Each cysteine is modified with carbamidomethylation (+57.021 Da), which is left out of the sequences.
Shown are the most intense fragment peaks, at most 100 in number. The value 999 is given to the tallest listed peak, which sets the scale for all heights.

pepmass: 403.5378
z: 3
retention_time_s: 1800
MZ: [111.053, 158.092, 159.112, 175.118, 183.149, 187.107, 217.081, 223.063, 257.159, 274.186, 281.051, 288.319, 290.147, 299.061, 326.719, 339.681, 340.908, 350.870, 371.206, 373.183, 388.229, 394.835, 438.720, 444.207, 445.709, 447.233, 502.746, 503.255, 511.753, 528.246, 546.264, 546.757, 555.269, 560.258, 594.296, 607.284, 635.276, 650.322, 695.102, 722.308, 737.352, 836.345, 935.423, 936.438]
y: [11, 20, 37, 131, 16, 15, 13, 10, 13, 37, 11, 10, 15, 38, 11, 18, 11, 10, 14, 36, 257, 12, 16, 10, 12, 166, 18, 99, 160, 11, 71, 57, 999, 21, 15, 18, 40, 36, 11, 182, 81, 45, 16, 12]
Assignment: VSERSFDNVR
Estimated confidence: 0.99
Modifications: none
Elemental formula: C50H81N17O18
Precursor error: -2.5 ppm
Cleavages seen: 9 of 9
Organism: Homo sapiens
Residues the ladder does not order: none
Peak assignments: 158.092 -> y1-NH3, 159.112 -> a2, 175.118 -> y1, 187.107 -> b2, 217.081 -> internal SE, 257.159 -> y2-NH3, 274.186 -> y2, 371.206 -> y3-NH3, 373.183 -> internal SER, 388.229 -> y3, 438.720 -> y7-NH3^2, 447.233 -> y7^2, 502.746 -> y8-H2O^2, 503.255 -> y4, 511.753 -> y8^2, 546.264 -> y9-H2O^2, 546.757 -> y9-NH3^2, 555.269 -> y9^2, 650.322 -> y5, 737.352 -> y6, 935.423 -> b8

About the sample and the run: The biological material was derived from Homo sapiens. Fragmentation: HCD.